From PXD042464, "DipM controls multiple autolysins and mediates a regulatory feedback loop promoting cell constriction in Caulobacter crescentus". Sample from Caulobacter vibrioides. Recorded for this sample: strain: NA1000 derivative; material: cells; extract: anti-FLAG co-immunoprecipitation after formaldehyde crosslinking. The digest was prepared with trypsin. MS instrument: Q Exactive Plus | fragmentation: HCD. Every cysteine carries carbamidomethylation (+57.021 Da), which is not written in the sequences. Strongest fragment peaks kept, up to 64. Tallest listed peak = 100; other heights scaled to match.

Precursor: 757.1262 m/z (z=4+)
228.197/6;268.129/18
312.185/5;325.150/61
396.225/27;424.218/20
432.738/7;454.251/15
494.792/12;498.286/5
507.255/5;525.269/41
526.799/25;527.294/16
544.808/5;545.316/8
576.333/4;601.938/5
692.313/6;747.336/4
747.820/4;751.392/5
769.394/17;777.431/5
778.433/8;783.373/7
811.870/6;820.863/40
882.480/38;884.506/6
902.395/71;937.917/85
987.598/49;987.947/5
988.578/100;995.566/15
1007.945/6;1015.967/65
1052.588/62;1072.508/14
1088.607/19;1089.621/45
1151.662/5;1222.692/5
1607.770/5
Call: DWRPLTLLGVAYEQAERDEEAEAAHR [0.90]
Modified residues: none | Chemical formula: C131H201N39O44 | Calculated monoisotopic mass: 3024.4690 Da | Error: +2.2 ppm | Share of listed intensity explained: 52% | From protein: Flp pilus assembly protein TadD (CCNA_03033, A0A0H3CAK5) | Position in protein: 144-169 | Organism: Caulobacter vibrioides | Order taken from the database: D1-T6, E13-Q14, A15-E19, E20-E22, A23-R26
Ion assignments:
228.197/6 none;268.129/18 none
312.185/5 none;325.150/61 none
396.225/27 none;424.218/20 none
432.738/7 b7-H2O²⁺;454.251/15 y4
494.792/12 none;498.286/5 b8²⁺
507.255/5 none;525.269/41 none
526.799/25 b9²⁺;527.294/16 none
544.808/5 none;545.316/8 none
576.333/4 b10²⁺;601.938/5 y15³⁺
692.313/6 y12²⁺;747.336/4 y13-H2O²⁺
747.820/4 y13-NH3²⁺;751.392/5 b6-H2O
769.394/17 b6;777.431/5 none
778.433/8 none;783.373/7 y7
811.870/6 y14-H2O²⁺;820.863/40 y14²⁺
882.480/38 b7;884.506/6 none
902.395/71 y15²⁺;937.917/85 y16²⁺
987.598/49 none;987.947/5 none
988.578/100 none;995.566/15 b8
1007.945/6 none;1015.967/65 y18²⁺
1052.588/62 b9;1072.508/14 y19²⁺
1088.607/19 none;1089.621/45 none
1151.662/5 b10;1222.692/5 b11
1607.770/5 none